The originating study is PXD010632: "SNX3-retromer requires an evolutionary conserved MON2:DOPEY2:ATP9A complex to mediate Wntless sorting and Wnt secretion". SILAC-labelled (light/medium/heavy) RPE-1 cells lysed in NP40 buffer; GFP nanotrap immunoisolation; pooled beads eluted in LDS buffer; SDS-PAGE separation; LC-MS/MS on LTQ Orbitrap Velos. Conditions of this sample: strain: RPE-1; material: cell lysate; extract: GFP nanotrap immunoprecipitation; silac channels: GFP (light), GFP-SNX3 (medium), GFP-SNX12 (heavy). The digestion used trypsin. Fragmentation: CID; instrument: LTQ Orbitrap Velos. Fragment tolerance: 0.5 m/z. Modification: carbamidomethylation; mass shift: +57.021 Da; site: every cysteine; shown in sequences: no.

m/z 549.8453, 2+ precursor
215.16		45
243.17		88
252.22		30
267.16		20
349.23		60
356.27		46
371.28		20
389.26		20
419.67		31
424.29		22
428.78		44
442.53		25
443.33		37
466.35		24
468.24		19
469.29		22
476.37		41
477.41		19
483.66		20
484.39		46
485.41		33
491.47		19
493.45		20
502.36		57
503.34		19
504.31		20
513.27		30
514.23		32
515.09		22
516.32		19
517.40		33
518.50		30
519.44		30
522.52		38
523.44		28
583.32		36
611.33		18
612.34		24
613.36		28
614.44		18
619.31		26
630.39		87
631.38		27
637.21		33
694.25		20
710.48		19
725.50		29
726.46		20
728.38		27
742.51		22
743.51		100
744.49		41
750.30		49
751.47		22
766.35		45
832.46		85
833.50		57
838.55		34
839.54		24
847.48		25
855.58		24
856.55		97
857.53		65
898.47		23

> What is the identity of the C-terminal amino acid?
K (lysine).

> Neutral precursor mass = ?
The neutral mass is 1097.676 Da, from (m/z − 1.00728) × 2.

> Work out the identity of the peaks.
252.22 y_2, 389.26 y_3, 502.36 y_4, 630.39 y_5, 743.51 y_6, 856.55 y_7, 428.78 y_7++, 493.45 y_8++, 243.17 b_2, 356.27 b_3, 469.29 b_4, 710.48 b_6, 847.48 b_7, 371.28 y_3-H2O, 613.36 y_5-NH3, 725.50 y_6-H2O, 215.16 a_2, 503.34 y_4 13C, 631.38 y_5 13C, 744.49 y_6 13C, 857.53 y_7 13C

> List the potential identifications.
LEILQIHTK(+4.03), 0.99

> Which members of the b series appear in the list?
b2, b3, b4, b6 and b7.

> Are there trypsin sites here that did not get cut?
No, none.

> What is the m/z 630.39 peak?
For m/z 630.39, the assignment is y_5: the last 5 residues (QIHTK), charge 1+.